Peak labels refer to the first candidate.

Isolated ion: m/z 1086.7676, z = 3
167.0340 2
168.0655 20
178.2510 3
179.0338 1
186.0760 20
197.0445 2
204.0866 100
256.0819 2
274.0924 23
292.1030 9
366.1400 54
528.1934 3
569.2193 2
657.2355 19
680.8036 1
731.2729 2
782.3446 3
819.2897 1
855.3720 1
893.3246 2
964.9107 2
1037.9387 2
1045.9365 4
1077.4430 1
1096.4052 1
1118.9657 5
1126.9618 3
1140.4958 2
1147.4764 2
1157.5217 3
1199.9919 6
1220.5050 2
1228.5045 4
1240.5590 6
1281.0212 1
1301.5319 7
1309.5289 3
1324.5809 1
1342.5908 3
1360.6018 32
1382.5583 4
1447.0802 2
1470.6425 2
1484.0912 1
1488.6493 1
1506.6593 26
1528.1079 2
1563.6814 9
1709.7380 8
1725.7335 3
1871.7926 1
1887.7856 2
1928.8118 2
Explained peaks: no ion series assigned
Peptide: no peptide assigned
Observed mass: 3257.281 Da

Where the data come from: Sampled organism(s): Homo sapiens. The sample: run type: pooled QC. Peptides were produced with trypsin as the protease. The fragmentation method was HCD, and the measurements were made on Orbitrap Fusion Lumos.